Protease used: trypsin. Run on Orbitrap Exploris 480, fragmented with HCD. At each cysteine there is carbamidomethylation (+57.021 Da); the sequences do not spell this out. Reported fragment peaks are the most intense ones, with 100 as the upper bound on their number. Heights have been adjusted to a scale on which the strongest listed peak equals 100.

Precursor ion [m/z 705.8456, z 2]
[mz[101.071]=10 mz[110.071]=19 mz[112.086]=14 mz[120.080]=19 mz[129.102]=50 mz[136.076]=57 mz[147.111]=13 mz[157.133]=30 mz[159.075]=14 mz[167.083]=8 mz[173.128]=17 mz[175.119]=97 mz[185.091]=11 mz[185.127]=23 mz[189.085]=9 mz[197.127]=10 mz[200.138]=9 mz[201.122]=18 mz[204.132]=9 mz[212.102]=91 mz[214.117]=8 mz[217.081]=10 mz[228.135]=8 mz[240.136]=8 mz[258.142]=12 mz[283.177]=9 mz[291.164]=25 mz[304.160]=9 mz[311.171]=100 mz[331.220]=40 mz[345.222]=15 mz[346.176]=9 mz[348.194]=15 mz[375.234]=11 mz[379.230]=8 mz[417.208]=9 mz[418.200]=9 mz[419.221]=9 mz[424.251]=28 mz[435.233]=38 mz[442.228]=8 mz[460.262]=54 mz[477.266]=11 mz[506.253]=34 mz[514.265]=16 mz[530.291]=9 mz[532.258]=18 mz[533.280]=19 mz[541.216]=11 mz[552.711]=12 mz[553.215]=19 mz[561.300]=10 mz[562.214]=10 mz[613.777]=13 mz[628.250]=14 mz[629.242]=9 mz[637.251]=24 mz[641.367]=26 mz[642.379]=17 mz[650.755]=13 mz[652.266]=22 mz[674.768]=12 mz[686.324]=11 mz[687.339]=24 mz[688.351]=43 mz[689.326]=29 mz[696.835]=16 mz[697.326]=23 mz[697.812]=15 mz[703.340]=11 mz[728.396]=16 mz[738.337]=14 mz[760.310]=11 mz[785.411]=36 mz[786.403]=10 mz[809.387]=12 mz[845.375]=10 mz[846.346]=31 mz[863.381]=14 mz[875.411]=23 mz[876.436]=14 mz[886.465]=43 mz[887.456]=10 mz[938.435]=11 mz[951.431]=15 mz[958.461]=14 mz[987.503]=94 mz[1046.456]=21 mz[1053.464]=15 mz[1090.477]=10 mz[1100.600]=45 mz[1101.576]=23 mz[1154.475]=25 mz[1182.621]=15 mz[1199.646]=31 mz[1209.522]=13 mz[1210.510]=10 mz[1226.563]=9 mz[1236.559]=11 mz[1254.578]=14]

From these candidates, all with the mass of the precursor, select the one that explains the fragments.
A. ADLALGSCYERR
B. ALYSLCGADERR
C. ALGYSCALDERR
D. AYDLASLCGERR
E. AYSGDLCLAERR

B fits best.

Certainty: 99%
Assignments:
- 112.086: immonium R-NH3
- 136.076: immonium Y
- 157.133: a2+
- 175.119: y1+
- 185.127: b2+
- 331.220: y2+
- 348.194: b3+
- 417.208: b4-H2O+
- 460.262: y3+
- 530.291: b5-H2O+
- 532.258: y9++
- 613.777: y10++
- 686.324: y6-NH3+
- 696.835: precursor-H2O++
- 697.326: precursor-NH3++
- 703.340: y6+
- 845.375: y7-H2O+
- 846.346: y7-NH3+
- 863.381: y7+
- 951.431: b9+
- 958.461: y8-H2O+
- 1046.456: y9-NH3+
- 1209.522: y10-NH3+
- 1226.563: y10+
- 1236.559: b11+